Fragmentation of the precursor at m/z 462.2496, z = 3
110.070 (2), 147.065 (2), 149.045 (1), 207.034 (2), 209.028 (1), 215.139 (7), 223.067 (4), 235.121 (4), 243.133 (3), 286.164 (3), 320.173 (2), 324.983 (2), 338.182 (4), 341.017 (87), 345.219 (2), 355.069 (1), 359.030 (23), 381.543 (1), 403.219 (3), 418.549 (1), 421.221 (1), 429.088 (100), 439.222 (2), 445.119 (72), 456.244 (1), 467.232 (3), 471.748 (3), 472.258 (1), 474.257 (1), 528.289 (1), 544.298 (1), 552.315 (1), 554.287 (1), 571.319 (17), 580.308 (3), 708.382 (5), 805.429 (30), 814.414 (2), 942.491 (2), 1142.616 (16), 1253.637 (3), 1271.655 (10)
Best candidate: LESLHPHPEGLR
How sure: 0.99
Alternatives: n/a
Mods: none
Elemental formula: C61H97N19O18
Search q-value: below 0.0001
Order taken from the database: G10-R12
Marked peaks:
m/z 805.429: y7
m/z 571.319: y5
m/z 1142.616: y10
m/z 1271.655: y11
m/z 215.139: a2
m/z 708.382: y6
m/z 338.182: int(SLH)
m/z 243.133: b2
m/z 471.748: y8^2
m/z 403.219: y7^2
m/z 1253.637: y11-18
m/z 580.308: b5
m/z 286.164: y5^2
m/z 110.070: H immonium
m/z 814.414: b7
m/z 942.491: y8
m/z 345.219: y3
m/z 320.173: int(SLH-18)
m/z 552.315: a5
m/z 554.287: y5-17
m/z 456.244: b8^2
m/z 381.543: y10^3
m/z 528.289: y9^2

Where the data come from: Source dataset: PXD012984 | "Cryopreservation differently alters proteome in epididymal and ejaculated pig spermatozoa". The specimen is from Sus scrofa domesticus. Sample details: material: spermatozoa. The protein sample was treated with trypsin for digestion. Instrument = TripleTOF 5600.